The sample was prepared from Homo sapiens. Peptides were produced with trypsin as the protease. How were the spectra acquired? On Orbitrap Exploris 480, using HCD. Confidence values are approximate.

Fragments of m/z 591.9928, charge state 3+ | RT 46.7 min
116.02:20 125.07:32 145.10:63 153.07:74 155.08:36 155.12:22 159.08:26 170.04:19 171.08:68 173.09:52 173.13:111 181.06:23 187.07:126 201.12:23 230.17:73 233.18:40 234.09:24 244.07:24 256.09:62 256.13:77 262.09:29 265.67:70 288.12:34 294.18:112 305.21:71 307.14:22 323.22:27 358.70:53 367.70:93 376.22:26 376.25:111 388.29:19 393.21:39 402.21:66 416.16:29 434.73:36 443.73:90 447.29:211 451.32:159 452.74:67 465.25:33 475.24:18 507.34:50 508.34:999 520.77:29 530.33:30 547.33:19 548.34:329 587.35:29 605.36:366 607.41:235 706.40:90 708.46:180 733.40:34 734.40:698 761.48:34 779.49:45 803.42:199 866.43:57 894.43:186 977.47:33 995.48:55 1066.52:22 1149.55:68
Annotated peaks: 451.32 = y1 | 508.34 = y2 | 607.41 = y3 | 708.46 = y4 | 779.49 = y5 | 376.25 = b1 | 447.29 = b2 | 548.34 = b3 | 605.36 = b4 | 734.40 = b5 | 894.43 = b6 | 995.48 = b7 | 1066.52 = b8 | 761.48 = y5-H2O | 530.33 = b3-H2O | 587.35 = b4-H2O | 977.47 = b7-H2O | 1149.55 = b9-H2O | 706.40 = a5 | 866.43 = a6 | 145.10 = AT-CO internal | 155.08 = AT-H2O internal | 159.08 = TG internal | 173.09 = AT internal | 173.13 = TV-CO internal | 187.07 = GE internal | 201.12 = TV internal | 234.09 = C(+57.02)T-CO internal | 244.07 = C(+57.02)T-H2O internal | 262.09 = C(+57.02)T internal | 288.12 = TGE internal | 305.21 = whole tag
Peptide: (+304.21)-AATGEC(+57.02)TATVGK(+304.21) (prob. 0.99)
Molecular formula: C62[13C]14H130N16[15N]4O25S
Precursor error: -1.2 ppm
Share of listed intensity explained: 74%
Bonds covered: 11 of 11
Precursor neutral mass: 1772.957 Da
Residues the ladder does not order: none